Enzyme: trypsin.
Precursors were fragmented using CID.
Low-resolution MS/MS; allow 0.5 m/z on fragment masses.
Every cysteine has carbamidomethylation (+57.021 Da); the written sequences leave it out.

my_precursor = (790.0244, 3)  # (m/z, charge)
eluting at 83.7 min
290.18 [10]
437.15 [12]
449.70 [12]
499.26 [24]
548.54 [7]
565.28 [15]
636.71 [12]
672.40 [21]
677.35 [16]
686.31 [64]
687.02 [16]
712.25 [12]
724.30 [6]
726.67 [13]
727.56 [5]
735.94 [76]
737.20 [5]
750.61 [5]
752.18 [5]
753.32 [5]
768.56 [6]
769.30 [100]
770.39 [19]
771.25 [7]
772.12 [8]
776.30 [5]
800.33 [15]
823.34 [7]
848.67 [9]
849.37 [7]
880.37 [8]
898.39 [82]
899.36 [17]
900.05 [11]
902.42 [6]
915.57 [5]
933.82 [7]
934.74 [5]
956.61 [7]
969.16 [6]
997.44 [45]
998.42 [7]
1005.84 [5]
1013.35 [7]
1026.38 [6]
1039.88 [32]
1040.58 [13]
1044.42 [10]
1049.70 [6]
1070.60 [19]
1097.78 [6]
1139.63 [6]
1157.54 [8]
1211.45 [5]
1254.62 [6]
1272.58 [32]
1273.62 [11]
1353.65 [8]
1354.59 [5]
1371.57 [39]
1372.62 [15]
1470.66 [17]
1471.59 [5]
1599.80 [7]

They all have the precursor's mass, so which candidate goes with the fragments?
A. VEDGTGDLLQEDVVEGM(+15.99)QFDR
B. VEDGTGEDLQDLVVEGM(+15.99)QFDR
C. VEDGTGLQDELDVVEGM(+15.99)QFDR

Option: C; peptide: VEDGTGLQDELDVVEGM(+15.99)QFDR. Compare the matched b and y ions: 20 for A, 19 for B and 25 for C.

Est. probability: 99%
Peaks accounted for:
y6	769.30
y7	898.39
b14^2+	735.94
b13^2+	686.31
y8	997.44
b13	1371.57
b19^2+	1039.88
b12	1272.58
y8^2+	499.26
b7	672.40
y19^2+	1070.60
y6 M+1	770.39
b14	1470.66
y7 M+1	899.36
b13-18^2+	677.35
b13 M+1	1372.62
b8	800.33
y4	565.28
y5	712.25
y7^2+	449.70
y3	437.15
b12^2+	636.71
b12 M+1	1273.62
b10	1044.42
y2	290.18
y14^2+	848.67
y7-18	880.37
b11	1157.54
b13-18	1353.65
b15	1599.80
y8 M+1	998.42
y16^2+	933.82
b17^2+	902.42
b12-18	1254.62
b10-18	1026.38
b14 M+1	1471.59
y10	1211.45
y6-17	752.18